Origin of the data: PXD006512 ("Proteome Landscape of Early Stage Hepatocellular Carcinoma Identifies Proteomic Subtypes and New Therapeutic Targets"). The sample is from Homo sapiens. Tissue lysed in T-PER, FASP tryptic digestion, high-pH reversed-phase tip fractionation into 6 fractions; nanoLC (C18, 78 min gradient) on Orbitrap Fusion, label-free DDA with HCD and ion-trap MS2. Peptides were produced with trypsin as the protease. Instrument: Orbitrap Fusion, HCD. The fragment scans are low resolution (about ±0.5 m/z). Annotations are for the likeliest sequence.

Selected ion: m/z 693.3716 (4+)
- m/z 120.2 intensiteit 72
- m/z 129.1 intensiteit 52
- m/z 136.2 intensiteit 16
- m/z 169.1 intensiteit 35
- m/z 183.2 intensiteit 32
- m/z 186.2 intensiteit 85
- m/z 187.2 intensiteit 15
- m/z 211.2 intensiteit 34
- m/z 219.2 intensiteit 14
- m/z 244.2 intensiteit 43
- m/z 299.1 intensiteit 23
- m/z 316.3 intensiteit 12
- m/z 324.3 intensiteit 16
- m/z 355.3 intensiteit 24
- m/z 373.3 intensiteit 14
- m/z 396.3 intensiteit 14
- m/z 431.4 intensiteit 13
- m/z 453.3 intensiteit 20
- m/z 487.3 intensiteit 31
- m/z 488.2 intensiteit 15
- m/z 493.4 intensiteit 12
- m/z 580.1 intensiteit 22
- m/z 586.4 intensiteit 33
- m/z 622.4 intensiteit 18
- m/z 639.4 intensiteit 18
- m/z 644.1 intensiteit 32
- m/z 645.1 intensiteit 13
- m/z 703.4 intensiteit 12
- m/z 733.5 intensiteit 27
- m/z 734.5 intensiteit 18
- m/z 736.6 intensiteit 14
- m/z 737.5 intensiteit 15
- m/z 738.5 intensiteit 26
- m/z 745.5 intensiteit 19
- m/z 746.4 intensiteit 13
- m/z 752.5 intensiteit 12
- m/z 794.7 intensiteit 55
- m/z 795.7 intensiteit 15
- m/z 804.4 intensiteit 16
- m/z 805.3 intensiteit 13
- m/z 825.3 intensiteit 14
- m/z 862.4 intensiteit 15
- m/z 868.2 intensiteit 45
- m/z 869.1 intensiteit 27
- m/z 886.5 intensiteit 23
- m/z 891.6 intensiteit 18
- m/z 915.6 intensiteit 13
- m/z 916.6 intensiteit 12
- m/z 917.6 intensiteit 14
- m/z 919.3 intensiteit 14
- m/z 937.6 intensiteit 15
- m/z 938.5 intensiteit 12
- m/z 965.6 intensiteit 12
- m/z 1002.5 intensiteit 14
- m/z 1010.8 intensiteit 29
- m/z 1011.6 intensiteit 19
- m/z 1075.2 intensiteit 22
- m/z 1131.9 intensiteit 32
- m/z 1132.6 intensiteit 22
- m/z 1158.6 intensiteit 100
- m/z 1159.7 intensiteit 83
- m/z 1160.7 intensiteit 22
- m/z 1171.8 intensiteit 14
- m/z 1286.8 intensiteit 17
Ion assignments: y2 +PK at 244.2; y4 +DQ at 487.3; y5 +V at 586.4; y6 +F at 733.5; y7 +A at 804.4; y8 +S at 891.6; y11 +PGL at 1158.6; y11^2 at 580.1; y12 +K at 1286.8; y12^2 at 644.1; y15^2 +DSV at 794.7; y16^2 +F at 868.2; y17^2 +V at 917.6; y20^2 +EGE at 1075.2; y21^2 +L at 1131.9; b2 +GQ at 186.2; b3 +L at 299.1; b4 +P at 396.3; b6 +IL at 622.4; b9 +EGE at 937.6; y1-H2O at 129.1; y3-NH3 at 355.3; y19^2 or b20-H2O^2 at 1010.8; immonium F at 120.2; y11 M+1 at 1159.7
Proposed peptide: GQLPILEGEVFDSVKPGLSAFVDQPK (prob. 99%)
Formula: C127H200N30O39
Theoretical neutral mass: 2769.4589 Da
Mass error: -0.6 ppm
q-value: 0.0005
Source protein: Nucleoside diphosphate phosphatase ENTPD5 (ENTPD5, O75356)
Protein's organism: Homo sapiens
Cleavage: one end was not made by the enzyme
Order not fixed by the main ion series: G1-Q2, E7-E9, D12-V14, P16-L18, D23-Q24, P25-K26